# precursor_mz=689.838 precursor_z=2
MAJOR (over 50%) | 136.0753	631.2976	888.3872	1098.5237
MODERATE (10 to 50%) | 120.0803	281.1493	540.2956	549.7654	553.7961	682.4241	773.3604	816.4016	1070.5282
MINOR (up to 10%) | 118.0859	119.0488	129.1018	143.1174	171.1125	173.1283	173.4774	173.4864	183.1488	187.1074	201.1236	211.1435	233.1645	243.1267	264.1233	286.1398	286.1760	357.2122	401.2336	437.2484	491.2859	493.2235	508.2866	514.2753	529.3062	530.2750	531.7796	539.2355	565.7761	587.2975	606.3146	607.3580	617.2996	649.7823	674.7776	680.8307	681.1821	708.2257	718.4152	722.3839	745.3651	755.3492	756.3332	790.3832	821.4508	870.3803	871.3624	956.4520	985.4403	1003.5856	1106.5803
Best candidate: RMLEGGEDPLYV
Confidence: 0.99
Elemental formula: C60H95N15O20S
Calculated mass: 1377.6599 Da
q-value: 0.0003
From protein: ATPase WRNIP1 (WRNIP1, Q96S55)
Residues: 524-535
Stretches of unproven order: R1-L3, G6-E7
Peaks accounted for: 118.0859 -> y1 +V, 281.1493 -> y2 +Y, 491.2859 -> y4 +PL, 606.3146 -> y5 +D, 401.2336 -> b3 +RML, 530.2750 -> b4 +E, 587.2975 -> b5 +G, 773.3604 -> b7 +GE, 888.3872 -> b8 +D, 985.4403 -> b9 +P, 493.2235 -> b9 2+, 1098.5237 -> b10 +L, 549.7654 -> b10 2+, 631.2976 -> b11 2+ +Y, 755.3492 -> b7-H2O, 756.3332 -> b7-NH3, 870.3803 -> b8-H2O, 871.3624 -> b8-NH3, 745.3651 -> a7, 1070.5282 -> a10, 680.8307 -> p-H2O 2+, 183.1488 -> PL-CO internal, 211.1435 -> PL internal, 136.0753 -> imm(Y)

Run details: Sample organism: Homo sapiens. Sample conditions: run type: fraction series; strain: SK-N-MC expressing HLA-A*02:01; material: cells; health: Ewing sarcoma; treatment: interferon gamma; dose: 100 IU/mL; time: 24 h; extract: HLA class I peptides (bb7.2 immunoprecipitation); fraction: 2. Proteolytic digestion was not part of the sample preparation. For these measurements the instrument was Orbitrap Fusion and fragmentation was done by HCD.